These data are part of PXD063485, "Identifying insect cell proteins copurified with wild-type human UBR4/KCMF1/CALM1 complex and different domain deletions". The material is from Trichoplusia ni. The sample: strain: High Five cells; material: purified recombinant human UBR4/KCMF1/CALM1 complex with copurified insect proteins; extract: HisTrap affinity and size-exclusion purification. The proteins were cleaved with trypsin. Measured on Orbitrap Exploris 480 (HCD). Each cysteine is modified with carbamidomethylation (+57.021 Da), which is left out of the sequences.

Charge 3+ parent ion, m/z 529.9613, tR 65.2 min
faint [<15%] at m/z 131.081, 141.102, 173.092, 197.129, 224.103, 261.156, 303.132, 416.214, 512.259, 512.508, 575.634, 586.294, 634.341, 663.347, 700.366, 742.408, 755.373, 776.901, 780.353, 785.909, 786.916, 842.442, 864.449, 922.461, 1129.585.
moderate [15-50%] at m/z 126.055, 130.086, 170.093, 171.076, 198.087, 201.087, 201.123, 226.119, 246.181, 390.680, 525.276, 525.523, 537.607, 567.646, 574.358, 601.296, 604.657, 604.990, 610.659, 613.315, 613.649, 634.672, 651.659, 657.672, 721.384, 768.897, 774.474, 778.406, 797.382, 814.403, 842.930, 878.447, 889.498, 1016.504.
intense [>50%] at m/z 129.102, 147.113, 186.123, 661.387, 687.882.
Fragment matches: 147.113 [y1], 246.181 [y2], 574.358 [y5], 661.387 [y6], 774.474 [y7], 889.498 [y8], 687.882 [y12(2+)], 586.294 [b5], 814.403 [b7], 721.384 [b13(2+)], 129.102 [y1-18], 130.086 [y1-17], 797.382 [b7-17], 186.123 [a2], 303.132 [int. SSQ], 416.214 [int. ISSQ]
Candidates:
#1 NVDRTIDISSQLVK (high)
Calculated mass: 1586.8628 Da
Precursor mass error: -0.4 ppm
Source protein: Dolichyl-diphosphooligosaccharide--protein glycosyltransferase subunit 1 (LOC113496782, A0A7E5VU81)
Position in protein: 43-56
Neutral mass: 1586.862 Da
Residues whose order the peaks leave open: N1-V2, D3-T5, S10-L12